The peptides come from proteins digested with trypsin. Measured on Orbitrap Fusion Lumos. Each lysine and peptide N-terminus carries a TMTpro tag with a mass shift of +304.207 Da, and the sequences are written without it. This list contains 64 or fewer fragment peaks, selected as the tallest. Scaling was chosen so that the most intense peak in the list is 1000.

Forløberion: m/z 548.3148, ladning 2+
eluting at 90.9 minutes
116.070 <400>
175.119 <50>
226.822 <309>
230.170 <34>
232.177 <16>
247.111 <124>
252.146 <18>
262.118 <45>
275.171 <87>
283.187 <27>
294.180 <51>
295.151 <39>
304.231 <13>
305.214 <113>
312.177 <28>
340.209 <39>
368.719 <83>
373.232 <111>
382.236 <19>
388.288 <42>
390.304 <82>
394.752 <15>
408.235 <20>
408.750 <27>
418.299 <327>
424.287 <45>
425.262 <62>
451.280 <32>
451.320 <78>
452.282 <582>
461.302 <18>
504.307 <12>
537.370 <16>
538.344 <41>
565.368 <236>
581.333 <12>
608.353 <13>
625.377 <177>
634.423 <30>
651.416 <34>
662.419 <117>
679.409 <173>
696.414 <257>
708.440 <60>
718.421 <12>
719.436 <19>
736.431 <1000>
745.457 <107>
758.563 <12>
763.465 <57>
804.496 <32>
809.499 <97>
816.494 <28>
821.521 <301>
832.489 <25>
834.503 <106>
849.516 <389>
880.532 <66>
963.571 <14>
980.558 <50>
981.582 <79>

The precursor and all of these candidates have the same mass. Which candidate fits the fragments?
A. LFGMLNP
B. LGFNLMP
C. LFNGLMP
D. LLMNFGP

(C)
Matching the b and y ions to the spectrum gives 4 for A, 6 for B, 8 for C and 4 for D.

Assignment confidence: near certain
What each peak is: 116.070 (y1), 247.111 (y2), 262.118 (internal FN), 305.214 (whole tag), 390.304 (a1), 418.299 (b1), 537.370 (a2), 565.368 (b2), 651.416 (a3), 679.409 (b3), 708.440 (a4), 718.421 (b4-18), 736.431 (b4), 821.521 (a5), 832.489 (b5-17), 849.516 (b5), 980.558 (b6)
Probably mixed in: FPITAIASILHR (3+, m/z 548.34): 175.119 (y1), 312.177 (y2), 425.262 (y3), 538.344 (y4), 625.377 (y5), 662.419 (b3), 696.414 (y6), 763.465 (b4), 809.499 (y7), 834.503 (b5), 880.532 (y8), 981.582 (y9)